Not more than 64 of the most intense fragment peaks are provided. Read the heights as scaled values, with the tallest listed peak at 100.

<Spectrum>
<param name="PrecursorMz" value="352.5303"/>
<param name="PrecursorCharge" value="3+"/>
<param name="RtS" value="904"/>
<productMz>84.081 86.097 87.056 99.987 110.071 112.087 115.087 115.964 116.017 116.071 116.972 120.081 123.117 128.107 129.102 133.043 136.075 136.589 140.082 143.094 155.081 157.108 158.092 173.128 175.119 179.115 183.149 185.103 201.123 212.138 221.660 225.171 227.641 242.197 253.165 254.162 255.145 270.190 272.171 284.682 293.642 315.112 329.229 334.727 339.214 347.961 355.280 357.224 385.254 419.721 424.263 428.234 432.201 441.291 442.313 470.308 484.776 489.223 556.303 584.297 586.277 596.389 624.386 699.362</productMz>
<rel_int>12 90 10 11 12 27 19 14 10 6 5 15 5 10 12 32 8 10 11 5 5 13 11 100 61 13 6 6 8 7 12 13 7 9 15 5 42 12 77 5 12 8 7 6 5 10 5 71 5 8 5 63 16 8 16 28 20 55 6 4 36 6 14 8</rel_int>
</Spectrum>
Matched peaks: immonium L/I at 86.097 | immonium R-NH3 at 112.087 | immonium C(cam) at 133.043 | y1-H2O at 157.108 | y1-NH3 at 158.092 | y1 at 175.119 | b3++ at 179.115 | b4++ at 227.641 | GPC(cam) internal at 315.112 | a3 at 329.229 | b3-H2O at 339.214 | b3 at 357.224 | y3 at 432.201 | y8++ at 484.776 | y4 at 489.223 | a6 at 596.389 | b6 at 624.386 | y6 at 699.362
Suggested sequence: SRLPLGPC(cam)R
Confidence in the match: probable
Lower-ranked matches: SRLPLGC(cam)PR, unlikely
PTMs: carbamidomethylation on C8; Chemical formula: C44H78N16O12S; Error: -1.4 ppm; Intensity explained: 39%; Backbone bonds with an ion: 6 of 8; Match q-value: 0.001; Residues whose order the peaks leave open: R2-L3, P7-C8

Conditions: The sample under study is from Homo sapiens. Proteins were proteolysed with trypsin. Instrument used: Q Exactive. Fragmentation used: HCD.